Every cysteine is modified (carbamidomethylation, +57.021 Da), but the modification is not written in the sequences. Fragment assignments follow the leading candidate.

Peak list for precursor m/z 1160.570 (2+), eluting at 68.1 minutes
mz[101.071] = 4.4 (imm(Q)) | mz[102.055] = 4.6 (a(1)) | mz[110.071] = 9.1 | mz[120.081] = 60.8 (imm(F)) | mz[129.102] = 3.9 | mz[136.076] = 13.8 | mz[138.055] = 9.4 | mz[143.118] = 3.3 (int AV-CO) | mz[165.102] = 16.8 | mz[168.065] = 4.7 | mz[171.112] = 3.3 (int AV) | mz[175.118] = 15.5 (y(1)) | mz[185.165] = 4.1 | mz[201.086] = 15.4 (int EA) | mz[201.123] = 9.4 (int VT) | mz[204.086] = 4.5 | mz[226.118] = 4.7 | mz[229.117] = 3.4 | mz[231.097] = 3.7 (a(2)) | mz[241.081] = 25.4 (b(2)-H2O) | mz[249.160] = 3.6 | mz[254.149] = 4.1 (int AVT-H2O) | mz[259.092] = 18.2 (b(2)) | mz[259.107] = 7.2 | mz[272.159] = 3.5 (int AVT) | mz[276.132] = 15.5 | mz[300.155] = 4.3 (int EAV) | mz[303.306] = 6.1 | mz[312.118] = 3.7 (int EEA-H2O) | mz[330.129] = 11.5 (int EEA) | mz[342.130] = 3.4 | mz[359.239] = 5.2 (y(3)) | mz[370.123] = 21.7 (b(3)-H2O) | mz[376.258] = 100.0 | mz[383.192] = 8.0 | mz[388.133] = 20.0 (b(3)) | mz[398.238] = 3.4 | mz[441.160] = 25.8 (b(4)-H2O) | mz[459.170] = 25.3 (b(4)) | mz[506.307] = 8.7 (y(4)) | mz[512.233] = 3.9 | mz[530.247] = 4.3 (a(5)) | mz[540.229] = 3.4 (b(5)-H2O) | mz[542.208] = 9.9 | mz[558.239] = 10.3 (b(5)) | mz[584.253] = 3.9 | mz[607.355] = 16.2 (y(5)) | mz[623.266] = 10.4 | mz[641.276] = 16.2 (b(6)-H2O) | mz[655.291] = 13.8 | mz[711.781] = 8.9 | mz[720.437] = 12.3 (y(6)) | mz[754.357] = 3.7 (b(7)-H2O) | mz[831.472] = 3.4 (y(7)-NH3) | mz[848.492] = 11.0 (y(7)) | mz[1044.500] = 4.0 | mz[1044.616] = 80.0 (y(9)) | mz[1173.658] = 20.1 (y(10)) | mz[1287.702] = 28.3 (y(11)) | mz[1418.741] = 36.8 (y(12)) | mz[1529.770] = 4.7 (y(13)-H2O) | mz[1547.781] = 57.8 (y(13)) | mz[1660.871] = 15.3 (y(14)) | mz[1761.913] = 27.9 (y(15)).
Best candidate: EEEAVTIEMNEPVQLTFALR at M+1
Confidence: highly likely, 90%
Molecular formula: C101H163N25O35S
Protein match: Proliferating cell nuclear antigen (PCNA, P12004)
Species: Homo sapiens
Observed mass: 2319.125 Da (M+1 peak)
Order not fixed by the main ion series: P12-V13, A18-L19

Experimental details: Taxon: Homo sapiens. Conditions of this sample: strain: HEK293; material: cells; extract: total proteome; method: SILAC labelling; fraction: 07. enzyme=trypsin. Note that fragmentation was by HCD.